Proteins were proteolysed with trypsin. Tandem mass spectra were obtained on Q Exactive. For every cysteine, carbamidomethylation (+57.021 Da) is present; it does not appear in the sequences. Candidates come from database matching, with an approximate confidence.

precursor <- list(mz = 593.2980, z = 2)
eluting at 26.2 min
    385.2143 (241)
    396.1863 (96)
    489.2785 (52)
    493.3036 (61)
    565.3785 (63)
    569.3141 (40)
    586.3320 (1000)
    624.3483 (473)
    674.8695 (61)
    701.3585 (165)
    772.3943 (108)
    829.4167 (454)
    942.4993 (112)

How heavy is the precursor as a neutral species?
(m/z − 1.00728) × 2 = 1184.581 Da.

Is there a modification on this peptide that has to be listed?
No, none.

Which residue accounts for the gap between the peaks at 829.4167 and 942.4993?
A difference of 113.0826 is observed; it matches leucine or isoleucine (L/I), residue mass 113.0841.

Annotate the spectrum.
b4-H2O at 396.1863; y4 at 489.2785; y5 at 586.3320; y6 at 701.3585; y7 at 772.3943; y8 at 829.4167; y9 at 942.4993

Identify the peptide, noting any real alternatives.
ENLGADPSNIR
Match probability: 99%
Other candidates: -

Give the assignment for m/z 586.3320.
Ion y5 is the peak at m/z 586.3320: the last 5 residues (PSNIR), charge 1+.

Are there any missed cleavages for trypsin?
No site was missed.